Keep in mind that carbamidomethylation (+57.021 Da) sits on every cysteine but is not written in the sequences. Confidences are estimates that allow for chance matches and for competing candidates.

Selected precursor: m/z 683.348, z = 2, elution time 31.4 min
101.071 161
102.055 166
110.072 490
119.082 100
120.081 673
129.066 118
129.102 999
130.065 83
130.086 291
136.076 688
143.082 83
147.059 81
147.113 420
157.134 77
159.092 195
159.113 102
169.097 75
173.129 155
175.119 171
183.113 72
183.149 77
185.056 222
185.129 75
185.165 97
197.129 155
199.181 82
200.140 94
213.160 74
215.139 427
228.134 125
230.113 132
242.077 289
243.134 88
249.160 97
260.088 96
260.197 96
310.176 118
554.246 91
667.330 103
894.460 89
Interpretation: EITQNLIDEYK
Probability correct: 0.99
Next best: none close
Elemental formula: C60H96N14O22
Monoisotopic mass: 1364.6824 Da
Explained intensity: 47%
Bond coverage: 6 of 10
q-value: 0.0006
Protein match: Tubulin gamma chain (PF3D7_0803700, Q8IAN7)
Stretches of unproven order: E1-I2, T3-Q4, N5-L6, D8-E9
Assigned peaks: 101.071 [imm Q], 102.055 [a1+], 129.102 [y1-H2O+], 130.086 [y1-NH3+], 136.076 [imm Y], 147.113 [y1+], 215.139 [a2+], 243.134 [b2+], 310.176 [y2+], 554.246 [y4+], 667.330 [y5+], 894.460 [y7+]

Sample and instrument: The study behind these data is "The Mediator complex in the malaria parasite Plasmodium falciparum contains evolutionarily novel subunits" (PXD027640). Sample from Plasmodium falciparum 3D7. Conditions of this sample: strain: 3D7; genotype: PfMed31 HA-tagged; treatment: bait: PfMed31-HA. Protease: trypsin. Data acquired on Q Exactive.